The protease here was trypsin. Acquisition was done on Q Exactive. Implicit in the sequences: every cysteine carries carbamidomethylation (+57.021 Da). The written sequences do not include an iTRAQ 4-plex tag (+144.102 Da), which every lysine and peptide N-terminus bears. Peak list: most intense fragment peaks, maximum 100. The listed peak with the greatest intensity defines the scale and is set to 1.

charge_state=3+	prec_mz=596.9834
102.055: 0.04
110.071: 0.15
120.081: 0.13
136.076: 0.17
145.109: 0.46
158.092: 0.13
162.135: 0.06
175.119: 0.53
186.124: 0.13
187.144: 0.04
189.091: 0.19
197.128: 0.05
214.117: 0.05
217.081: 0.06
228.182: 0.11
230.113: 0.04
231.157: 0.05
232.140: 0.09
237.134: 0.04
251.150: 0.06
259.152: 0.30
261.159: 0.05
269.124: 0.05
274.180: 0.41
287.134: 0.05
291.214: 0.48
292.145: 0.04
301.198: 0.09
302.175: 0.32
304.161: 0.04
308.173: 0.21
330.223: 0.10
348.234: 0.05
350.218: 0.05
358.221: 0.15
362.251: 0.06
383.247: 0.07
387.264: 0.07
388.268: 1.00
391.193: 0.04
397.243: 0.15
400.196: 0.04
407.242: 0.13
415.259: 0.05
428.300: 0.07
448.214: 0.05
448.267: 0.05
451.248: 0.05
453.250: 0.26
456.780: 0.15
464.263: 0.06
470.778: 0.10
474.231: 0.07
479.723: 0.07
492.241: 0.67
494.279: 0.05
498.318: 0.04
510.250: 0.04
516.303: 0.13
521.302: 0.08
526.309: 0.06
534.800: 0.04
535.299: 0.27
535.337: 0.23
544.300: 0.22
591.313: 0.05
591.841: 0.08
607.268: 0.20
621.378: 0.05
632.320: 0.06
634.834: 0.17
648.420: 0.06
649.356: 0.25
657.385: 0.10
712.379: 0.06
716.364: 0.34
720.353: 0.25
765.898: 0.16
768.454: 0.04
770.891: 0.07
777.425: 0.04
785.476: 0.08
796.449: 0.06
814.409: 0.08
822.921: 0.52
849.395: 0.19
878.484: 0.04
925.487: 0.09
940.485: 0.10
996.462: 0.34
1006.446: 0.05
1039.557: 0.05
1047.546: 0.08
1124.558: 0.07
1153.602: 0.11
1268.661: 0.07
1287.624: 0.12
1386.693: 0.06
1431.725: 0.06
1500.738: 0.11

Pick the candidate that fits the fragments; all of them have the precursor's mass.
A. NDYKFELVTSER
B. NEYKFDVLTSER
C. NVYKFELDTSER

C: NVYKFELDTSER. Looking at matched b and y ions, we get 8 for A, 7 for B and 20 for C.

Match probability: 99%
Explained peaks:
175.12 y1
304.16 y2
391.19 y3
492.24 y4
607.27 y5
720.35 y6
849.40 y7
996.46 y8
1268.66 y9
634.83 y9^2
1431.73 y10
716.36 y10^2
765.90 y11^2
259.15 b1
358.22 b2
397.24 b4^2
470.78 b5^2
535.30 b6^2
591.84 b7^2
649.36 b8^2
158.09 y1-NH3
287.13 y2-NH3
474.23 y4-H2O
231.16 a1
330.22 a2
591.31 p-NH3^3
535.34 int(VYK)
712.38 int(YKFE)
102.06 Imm-E
120.08 Imm-F
136.08 Imm-Y
145.11 whole tag